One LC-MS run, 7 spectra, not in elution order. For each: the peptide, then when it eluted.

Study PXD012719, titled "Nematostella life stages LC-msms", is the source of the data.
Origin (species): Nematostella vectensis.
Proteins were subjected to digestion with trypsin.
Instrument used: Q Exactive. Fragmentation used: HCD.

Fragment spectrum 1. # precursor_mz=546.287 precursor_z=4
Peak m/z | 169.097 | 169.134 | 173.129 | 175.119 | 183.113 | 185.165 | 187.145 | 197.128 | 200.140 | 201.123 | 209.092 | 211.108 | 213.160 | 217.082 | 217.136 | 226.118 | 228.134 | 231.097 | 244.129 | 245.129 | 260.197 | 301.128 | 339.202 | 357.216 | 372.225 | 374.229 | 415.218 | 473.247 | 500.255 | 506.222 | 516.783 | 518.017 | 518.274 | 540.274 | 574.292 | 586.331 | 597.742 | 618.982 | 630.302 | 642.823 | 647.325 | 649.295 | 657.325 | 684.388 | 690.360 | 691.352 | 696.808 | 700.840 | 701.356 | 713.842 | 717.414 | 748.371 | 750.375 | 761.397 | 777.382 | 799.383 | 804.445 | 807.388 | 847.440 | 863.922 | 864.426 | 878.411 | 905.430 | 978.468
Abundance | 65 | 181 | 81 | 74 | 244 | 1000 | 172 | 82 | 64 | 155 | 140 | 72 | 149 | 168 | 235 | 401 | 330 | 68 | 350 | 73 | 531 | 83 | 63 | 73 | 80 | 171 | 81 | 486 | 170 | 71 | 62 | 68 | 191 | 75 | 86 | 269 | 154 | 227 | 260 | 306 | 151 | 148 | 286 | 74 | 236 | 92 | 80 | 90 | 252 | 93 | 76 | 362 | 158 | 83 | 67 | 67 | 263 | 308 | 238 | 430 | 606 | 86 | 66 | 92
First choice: LVDKIDVDHDGKVTEEELK
Est. probability: 0.99
Could also be: none found
Fragment annotation: 185.165 [a2]; 864.426 [y15^2+ isotope]; 260.197 [y2]; 863.922 [y15^2+]; 748.371 [y6]; 244.129 [int DK]; 807.388 [y14^2+]; 642.823 [y11^2+]; 657.325 [y17^3+]; 630.302 [y5-17]; 183.113 [int VT-18]; 847.440 [y7]; 690.360 [y18^3+]; 618.982 [y16^3+]; 518.274 [y4]; 500.255 [y13^3+]; 201.123 [int VT]; 647.325 [y5]; 213.160 [b2]; 574.292 [y10^2+]; 173.129 [int VT-28]; 415.218 [y7-18^2+]; 684.388 [b6]; 357.216 [int DKI]; 518.017 [y18^4+]; 231.097 [int TE]; 516.783 [y9^2+]
Recorded at 58.9 min

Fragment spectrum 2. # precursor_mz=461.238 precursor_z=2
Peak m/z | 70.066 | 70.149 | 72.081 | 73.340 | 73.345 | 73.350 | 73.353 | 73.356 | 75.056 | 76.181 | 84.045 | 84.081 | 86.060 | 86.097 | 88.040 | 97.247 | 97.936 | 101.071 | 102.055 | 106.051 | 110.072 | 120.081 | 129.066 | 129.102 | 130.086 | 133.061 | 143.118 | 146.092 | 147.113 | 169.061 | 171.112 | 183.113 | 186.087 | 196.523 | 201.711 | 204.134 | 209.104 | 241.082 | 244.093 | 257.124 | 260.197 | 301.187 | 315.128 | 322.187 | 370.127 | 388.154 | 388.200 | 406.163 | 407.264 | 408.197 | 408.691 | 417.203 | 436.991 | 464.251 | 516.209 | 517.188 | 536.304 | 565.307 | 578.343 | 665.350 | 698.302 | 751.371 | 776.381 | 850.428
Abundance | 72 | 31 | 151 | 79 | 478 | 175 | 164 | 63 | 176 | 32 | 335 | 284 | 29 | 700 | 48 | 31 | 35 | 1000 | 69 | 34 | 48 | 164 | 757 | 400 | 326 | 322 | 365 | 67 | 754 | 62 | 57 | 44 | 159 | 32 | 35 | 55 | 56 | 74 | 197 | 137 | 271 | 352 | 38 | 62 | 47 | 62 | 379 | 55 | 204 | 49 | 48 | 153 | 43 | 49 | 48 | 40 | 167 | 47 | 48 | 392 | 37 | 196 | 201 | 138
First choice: AGQEEFLK
Est. probability: 0.99
Could also be: none found
Fragment annotation: 101.071 [a2]; 129.066 [b2]; 147.113 [y1]; 86.097 [imm L/I]; 129.102 [y1-18]; 665.350 [y5]; 388.200 [y6-18^2+]; 84.045 [imm E-18]; 130.086 [y1-17]; 84.081 [imm K-17]; 260.197 [y2]; 407.264 [y3]; 776.381 [y6-17]; 536.304 [y4]; 120.081 [imm F]; 186.087 [int GQ]; 417.203 [y7-17^2+]; 850.428 [y7]; 257.124 [b3]; 102.055 [imm E]; 406.163 [int EEF]; 315.128 [int GQE]
Recorded at 53.1 min

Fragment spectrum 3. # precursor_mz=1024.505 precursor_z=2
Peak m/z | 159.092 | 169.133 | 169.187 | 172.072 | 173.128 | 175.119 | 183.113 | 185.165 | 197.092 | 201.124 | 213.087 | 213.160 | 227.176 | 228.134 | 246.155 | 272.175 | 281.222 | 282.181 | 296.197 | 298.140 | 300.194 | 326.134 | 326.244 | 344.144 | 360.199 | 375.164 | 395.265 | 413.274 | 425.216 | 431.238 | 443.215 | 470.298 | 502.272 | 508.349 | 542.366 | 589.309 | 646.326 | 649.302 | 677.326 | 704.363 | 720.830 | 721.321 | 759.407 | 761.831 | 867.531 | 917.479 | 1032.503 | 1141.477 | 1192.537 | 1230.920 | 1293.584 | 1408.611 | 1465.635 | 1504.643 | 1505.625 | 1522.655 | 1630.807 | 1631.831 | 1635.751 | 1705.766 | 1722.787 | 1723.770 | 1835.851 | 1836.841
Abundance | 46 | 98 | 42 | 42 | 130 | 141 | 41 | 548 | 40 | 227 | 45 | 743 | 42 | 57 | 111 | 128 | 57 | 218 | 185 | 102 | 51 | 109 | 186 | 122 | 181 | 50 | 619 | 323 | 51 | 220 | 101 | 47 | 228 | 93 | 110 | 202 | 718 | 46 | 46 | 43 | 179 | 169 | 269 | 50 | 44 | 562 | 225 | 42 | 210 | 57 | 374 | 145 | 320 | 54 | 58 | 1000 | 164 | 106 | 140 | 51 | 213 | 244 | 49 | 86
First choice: VIISLGGDTC[+57.0215]DGTLGSAANAR
Est. probability: 0.99
Could also be: none found
Fragment annotation: 1522.655 [y16]; 213.160 [b2]; 646.326 [y7]; 395.265 [b4-18]; 917.479 [y10]; 185.165 [a2]; 1293.584 [y13]; 413.274 [b4]; 1465.635 [y15]; 759.407 [y8]; 502.272 [y5]; 201.124 [int IS]; 1032.503 [y11]; 431.238 [y4]; 1192.537 [y12]; 589.309 [y6]; 326.244 [b3]; 360.199 [y3]; 1408.611 [y14]; 175.119 [y1]; 1635.751 [y17]; 173.128 [int IS-28]; 246.155 [y2]; 508.349 [b5-18]; 1836.841 [y19 isotope]; 1505.625 [y16-17]; 228.134 [int LGG]; 1504.643 [y16-18]; 761.831 [y16^2+]; 1835.851 [y19]; 227.176 [int II]; 183.113 [int IS-18]
Recorded at 88.6 min

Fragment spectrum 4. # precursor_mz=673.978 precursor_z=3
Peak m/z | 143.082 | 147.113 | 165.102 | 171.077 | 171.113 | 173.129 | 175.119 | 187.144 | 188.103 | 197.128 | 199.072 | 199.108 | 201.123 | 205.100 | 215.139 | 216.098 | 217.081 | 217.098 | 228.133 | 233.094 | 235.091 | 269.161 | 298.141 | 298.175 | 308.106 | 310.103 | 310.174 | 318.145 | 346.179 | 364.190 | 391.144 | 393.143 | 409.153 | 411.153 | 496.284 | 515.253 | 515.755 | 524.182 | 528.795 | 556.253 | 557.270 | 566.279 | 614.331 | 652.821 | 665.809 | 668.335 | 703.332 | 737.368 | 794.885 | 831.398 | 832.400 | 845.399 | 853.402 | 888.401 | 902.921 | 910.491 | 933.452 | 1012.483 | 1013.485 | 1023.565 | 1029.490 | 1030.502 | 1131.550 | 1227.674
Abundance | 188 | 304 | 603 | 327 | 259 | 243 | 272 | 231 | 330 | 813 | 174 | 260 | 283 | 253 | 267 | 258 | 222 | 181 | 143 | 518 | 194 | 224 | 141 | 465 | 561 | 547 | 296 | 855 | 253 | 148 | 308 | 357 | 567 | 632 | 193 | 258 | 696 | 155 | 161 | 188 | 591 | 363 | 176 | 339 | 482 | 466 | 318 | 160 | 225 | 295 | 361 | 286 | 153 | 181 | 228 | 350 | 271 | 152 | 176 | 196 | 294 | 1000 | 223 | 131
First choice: NTDTDMDGFLTEKEIYK
Est. probability: 0.99
Could also be: none found
Fragment annotation: 910.491 [y7]; 188.103 [a2]; 147.113 [y1]; 310.174 [y2]; 845.399 [y14^2+]; 216.098 [b2]; 902.921 [y15^2+]; 794.885 [y13^2+]; 1023.565 [y8]; 614.331 [y10^2+]; 199.072 [b2-17]; 737.368 [y12^2+]; 1227.674 [y10]
Recorded at 87.3 min

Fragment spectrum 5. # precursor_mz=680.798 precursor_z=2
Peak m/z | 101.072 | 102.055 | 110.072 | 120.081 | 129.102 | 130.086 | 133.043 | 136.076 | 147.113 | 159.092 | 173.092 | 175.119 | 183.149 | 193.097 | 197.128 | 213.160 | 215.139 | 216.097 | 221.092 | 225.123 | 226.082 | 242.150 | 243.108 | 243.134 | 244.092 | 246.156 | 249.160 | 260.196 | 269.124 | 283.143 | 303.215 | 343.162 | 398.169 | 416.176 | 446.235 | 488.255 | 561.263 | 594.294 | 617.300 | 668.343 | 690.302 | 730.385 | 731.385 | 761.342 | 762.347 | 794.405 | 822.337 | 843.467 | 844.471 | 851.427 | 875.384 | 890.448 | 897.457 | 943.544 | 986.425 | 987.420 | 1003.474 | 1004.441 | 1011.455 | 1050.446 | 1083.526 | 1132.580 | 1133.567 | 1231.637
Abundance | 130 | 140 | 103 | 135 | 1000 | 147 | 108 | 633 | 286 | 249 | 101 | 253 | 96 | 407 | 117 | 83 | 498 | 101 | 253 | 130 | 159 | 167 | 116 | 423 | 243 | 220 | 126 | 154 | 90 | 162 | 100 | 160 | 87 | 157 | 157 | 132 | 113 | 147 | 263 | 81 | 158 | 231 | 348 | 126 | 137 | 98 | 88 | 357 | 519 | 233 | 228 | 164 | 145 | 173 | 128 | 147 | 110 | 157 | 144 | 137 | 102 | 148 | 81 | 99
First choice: GYEC[+57.0215]GLSSSC[+57.0215]IK
Est. probability: 0.99
Could also be: none found
Fragment annotation: 129.102 [y1-18]; 136.076 [imm Y]; 193.097 [a2]; 147.113 [y1]; 221.092 [b2]; 851.427 [y8]; 260.196 [y2]; 130.086 [y1-17]; 594.294 [y5]; 1011.455 [y9]; 102.055 [imm E]; 133.043 [imm C(cam)]; 794.405 [y7]
Recorded at 57.0 min

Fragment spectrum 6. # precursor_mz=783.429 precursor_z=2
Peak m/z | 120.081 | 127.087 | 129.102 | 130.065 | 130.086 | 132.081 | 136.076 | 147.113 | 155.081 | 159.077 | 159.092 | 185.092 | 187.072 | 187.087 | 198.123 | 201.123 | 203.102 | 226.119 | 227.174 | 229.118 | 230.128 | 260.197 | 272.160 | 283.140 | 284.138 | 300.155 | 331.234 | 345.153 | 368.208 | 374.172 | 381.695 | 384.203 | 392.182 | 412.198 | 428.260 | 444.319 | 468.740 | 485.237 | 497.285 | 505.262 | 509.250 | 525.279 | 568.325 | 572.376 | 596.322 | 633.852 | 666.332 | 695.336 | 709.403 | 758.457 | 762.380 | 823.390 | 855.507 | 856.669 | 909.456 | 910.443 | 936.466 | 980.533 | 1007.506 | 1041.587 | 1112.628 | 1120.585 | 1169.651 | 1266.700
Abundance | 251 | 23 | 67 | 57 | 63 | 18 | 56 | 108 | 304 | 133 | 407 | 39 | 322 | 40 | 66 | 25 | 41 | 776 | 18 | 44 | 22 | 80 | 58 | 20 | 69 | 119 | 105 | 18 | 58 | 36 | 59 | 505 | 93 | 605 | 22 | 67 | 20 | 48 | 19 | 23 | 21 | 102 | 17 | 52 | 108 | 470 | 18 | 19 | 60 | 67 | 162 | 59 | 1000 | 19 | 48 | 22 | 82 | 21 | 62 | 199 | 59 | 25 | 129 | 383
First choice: DAIPGAWPWQIALK
Est. probability: 0.99
Could also be: none found
Fragment annotation: 855.507 [y7]; 226.119 [int PGA]; 412.198 [int PWQ]; 633.852 [y11^2+]; 159.092 [imm W]; 1266.700 [y11]; 187.072 [b2]; 155.081 [int PG]; 1041.587 [y8]; 159.077 [a2]; 1169.651 [y10]; 300.155 [b3]; 596.322 [int PWQIA]; 147.113 [y1]; 331.234 [y3]; 525.279 [int PWQI]; 260.197 [y2]; 284.138 [int WP]; 129.102 [y1-18]; 444.319 [y4]; 758.457 [y6]; 130.086 [y1-17]; 709.403 [int PWQIAL]; 1112.628 [y9]; 272.160 [a3]; 572.376 [y5]; 127.087 [int PG-28]; 428.260 [y7^2+]; 509.250 [int PGAWP]
Recorded at 133.7 min

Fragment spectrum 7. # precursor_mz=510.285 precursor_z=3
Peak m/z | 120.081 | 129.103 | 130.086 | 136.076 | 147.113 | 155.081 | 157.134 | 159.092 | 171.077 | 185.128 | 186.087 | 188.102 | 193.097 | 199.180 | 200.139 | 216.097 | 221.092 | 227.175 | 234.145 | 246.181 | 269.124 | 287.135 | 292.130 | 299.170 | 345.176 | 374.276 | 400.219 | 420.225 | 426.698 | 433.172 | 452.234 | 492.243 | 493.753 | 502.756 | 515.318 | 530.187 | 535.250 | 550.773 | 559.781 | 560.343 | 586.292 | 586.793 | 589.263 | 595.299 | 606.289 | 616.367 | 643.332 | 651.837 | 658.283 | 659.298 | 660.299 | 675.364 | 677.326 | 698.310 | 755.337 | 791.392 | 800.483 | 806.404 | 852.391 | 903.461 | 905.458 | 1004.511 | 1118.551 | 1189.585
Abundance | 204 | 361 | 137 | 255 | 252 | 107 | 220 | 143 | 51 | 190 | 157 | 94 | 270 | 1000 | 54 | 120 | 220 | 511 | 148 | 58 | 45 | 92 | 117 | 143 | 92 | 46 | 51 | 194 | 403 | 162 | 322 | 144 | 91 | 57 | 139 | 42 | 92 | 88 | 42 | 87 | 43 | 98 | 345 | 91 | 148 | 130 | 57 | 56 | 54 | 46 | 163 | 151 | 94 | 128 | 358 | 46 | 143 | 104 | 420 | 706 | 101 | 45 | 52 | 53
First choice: ILIANTPMDADKVK
Est. probability: 0.99
Could also be: none found
Fragment annotation: 199.180 [a2]; 903.461 [y8]; 227.175 [b2]; 129.103 [y1-18]; 452.234 [y8^2+]; 147.113 [y1]; 675.364 [y6]; 299.170 [int IAN]; 130.086 [y1-17]; 806.404 [y7]; 586.793 [y11-17^2+]; 287.135 [int ANT]; 493.753 [y9-18^2+]; 595.299 [y11^2+]; 550.773 [y10-18^2+]; 560.343 [y5]; 246.181 [y2]; 502.756 [y9^2+]; 643.332 [y12-17^2+]; 651.837 [y12^2+]; 658.283 [int PMDADK]; 1189.585 [y11]; 1118.551 [y10]; 400.219 [int IANT]; 374.276 [y3]; 269.124 [int ANT-18]; 1004.511 [y9]; 586.292 [y11-18^2+]; 559.781 [y10^2+]
Recorded at 66.5 min